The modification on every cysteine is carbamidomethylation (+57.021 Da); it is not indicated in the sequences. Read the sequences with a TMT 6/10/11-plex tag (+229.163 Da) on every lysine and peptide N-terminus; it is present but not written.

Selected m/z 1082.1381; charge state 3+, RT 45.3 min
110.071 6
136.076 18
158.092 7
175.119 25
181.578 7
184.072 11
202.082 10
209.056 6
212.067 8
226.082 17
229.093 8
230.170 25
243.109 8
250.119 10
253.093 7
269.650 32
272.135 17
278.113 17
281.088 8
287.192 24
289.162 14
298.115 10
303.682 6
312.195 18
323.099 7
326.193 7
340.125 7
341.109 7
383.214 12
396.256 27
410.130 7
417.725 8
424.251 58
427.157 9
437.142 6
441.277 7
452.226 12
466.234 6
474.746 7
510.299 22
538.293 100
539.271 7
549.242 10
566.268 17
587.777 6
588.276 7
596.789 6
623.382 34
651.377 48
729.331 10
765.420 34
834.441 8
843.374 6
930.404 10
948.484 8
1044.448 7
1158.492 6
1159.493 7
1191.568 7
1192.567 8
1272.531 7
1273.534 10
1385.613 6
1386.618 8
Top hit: GHNINS[+79.9663]NENVNQNDLNNNSNYNYNR, probability 99%
PTMs: phosphorylation on S6
Molecular formula: C125[13C]4H196N44[15N]O52P
Theoretical neutral mass: 3243.3918 Da
Error: +0.2 ppm
Share of listed intensity explained: 82%
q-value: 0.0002
Observed mass: 3243.392 Da
Order taken from the database: S6-D14
Fragment matches:
538.293	b3
424.251	b2
651.377	b4
623.382	a4
765.420	b5
269.650	b3²⁺
396.256	a2
230.170	intact tag
175.119	y1
287.192	b1
510.299	a3
136.076	immonium Y
566.268	y4
278.113	int(NY)
272.135	y2-NH3
289.162	y2
452.226	y3
383.214	b5²⁺
184.072	int(NS-H2O)
729.331	y5
202.082	int(NS)
549.242	y4-NH3
930.404	y7
250.119	int(NY-CO)
1273.534	y10 13C
834.441	b6-H3PO4
948.484	b7-H3PO4
1192.567	b9-H3PO4 13C
243.109	int(NQ)
229.093	int(NN)
1386.618	y11 13C
417.725	b6-H3PO4²⁺
326.193	b4²⁺
1191.568	b9-H3PO4
158.092	y1-NH3
474.746	b7-H3PO4²⁺
1159.493	y9 13C
539.271	b8-H3PO4²⁺
1272.531	y10
1044.448	y8
1158.492	y9
110.071	immonium H
843.374	y6
1385.613	y11

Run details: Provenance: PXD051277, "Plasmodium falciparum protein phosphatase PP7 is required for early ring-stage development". organism=Plasmodium falciparum 3D7. Recorded for this sample: strain: 3D7 DiCre PP7-HA:loxP; material: schizonts (saponin-lysed parasite pellet); medium: RPMI 1640 with Albumax II in human erythrocytes; extract: SMOAC phosphopeptide enrichment, basic reversed-phase fractionation; tmt channels: vehicle (DMSO) vs rapamycin-induced PP7 disruption, 5 each; fraction: fraction 4. Peptides were generated by digestion with trypsin. Spectra from Orbitrap Eclipse, fragmentation method HCD.